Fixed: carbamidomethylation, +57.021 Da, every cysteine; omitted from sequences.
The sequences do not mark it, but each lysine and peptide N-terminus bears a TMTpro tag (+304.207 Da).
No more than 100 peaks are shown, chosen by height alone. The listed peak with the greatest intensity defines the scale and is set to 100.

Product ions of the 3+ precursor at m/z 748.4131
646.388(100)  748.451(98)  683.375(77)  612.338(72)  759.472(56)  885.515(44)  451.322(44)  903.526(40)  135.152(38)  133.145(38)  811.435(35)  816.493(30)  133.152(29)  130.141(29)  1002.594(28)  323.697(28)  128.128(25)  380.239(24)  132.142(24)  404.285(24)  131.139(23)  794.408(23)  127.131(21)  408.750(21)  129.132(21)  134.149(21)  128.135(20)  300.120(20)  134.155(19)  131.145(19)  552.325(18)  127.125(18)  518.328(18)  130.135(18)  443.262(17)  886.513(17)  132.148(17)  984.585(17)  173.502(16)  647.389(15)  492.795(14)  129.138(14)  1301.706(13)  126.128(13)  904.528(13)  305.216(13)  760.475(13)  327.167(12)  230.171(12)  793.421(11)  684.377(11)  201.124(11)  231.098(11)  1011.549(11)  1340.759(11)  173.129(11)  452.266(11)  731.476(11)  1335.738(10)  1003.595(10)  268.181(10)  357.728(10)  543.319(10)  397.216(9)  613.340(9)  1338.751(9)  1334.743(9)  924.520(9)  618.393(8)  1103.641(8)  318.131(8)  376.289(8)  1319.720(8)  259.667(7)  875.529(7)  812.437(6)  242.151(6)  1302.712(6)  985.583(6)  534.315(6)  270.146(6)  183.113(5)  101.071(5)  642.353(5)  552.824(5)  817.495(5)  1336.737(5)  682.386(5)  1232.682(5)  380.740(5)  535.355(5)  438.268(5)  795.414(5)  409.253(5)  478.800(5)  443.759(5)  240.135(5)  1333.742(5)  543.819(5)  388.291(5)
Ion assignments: y1 +K (451.322); y3 +AC (682.386); y4 +Q(+0.98) (811.435); y5 +L (924.520); y6 +S (1011.549); b1 +V (404.285); b2 +N (518.328); b3 +Q (646.388); b4 +I (759.472); b5 +G (816.493); b6 +S (903.526); b7 +V (1002.594); b8 +T (1103.641); b9 +E (1232.682); b10 +S (1319.720); y4-H2O (793.421); y4-NH3 (794.408); b6-H2O (885.515); b7-H2O (984.585); b10-H2O (1301.706); a1 (376.289); a3 (618.393); a4 (731.476); a6 (875.529); int(VT-CO) (173.129); int(VT-H2O) (183.113); int(VT) (201.124); int(TE) (231.098); int(QI) (242.151); int(TES-H2O) (300.120); int(TES) (318.131); immonium Q (101.071); intact tag (305.216); tag reporter (126.128); tag reporter (127.125); tag reporter (127.131); tag reporter (128.128); tag reporter (128.135); tag reporter (129.132); tag reporter (129.138); tag reporter (130.135); tag reporter (130.141); tag reporter (131.139); tag reporter (131.145); tag reporter (132.142); tag reporter (132.148); tag reporter (133.145); tag reporter (133.152); tag reporter (134.149); tag reporter (134.155); tag reporter (135.152); b3 isotope (647.389); b4 isotope (760.475); y4-NH3 isotope (795.414); y4 isotope (812.437); b5 isotope (817.495); b6-H2O isotope (886.513); b6 isotope (904.528); b7-H2O isotope (985.583); b7 isotope (1003.595); b10-H2O isotope (1302.712)
Putative peptide: VNQIGSVTESLQ(+0.98)ACK, very low, 25%; else VNQIGSVTESIQ(+0.98)ACK, very low, 25%
Leucine and isoleucine cannot be told apart here.

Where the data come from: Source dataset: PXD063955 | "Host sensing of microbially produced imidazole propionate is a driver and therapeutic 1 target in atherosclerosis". This sample is of Mus musculus origin. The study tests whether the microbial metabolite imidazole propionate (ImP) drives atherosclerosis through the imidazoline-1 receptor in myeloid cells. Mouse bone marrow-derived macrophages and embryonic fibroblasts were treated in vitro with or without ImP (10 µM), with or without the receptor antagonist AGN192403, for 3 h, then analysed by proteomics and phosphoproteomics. Digestion protease: trypsin. Instrument = Orbitrap Fusion; fragmentation = HCD.